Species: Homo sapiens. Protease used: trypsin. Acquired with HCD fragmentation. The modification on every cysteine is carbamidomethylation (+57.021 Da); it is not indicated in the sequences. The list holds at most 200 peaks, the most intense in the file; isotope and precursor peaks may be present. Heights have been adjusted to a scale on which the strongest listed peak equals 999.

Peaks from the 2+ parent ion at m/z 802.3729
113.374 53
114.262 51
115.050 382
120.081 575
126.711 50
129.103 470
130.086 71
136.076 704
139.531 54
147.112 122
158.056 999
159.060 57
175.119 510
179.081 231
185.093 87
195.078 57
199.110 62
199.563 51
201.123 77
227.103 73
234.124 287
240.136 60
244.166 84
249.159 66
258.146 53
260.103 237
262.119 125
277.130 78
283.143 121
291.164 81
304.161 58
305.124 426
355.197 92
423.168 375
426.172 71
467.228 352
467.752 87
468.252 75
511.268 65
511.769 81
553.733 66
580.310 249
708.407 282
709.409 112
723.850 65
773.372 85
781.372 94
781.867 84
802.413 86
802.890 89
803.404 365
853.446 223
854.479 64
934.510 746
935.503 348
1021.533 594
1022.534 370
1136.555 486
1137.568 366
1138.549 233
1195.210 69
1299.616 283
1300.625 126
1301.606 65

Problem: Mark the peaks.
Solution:
- 120.081: imm(F)
- 136.076: imm(Y)
- 158.056: b1
- 159.060: b1 isotope
- 175.119: y1
- 185.093: internal SP
- 199.110: internal PE-CO
- 227.103: internal PE
- 240.136: internal EK-H2O
- 258.146: internal EK
- 277.130: a2
- 304.161: y2
- 305.124: b2
- 355.197: internal PEK
- 467.228: y3
- 467.752: y7++
- 468.252: y7++ isotope
- 511.268: y8++
- 511.769: y8++ isotope
- 580.310: y4
- 708.407: y5
- 709.409: y5 isotope
- 723.850: y11++
- 934.510: y7
- 1021.533: y8
- 1022.534: y8 isotope
- 1136.555: y9
- 1137.568: y9 isotope
- 1299.616: y10
- 1300.625: y10 isotope

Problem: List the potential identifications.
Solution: [Carbamyl]-NFYDSPEKIYER
Conf.: 99%

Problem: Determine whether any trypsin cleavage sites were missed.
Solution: Missed after K8; count 1.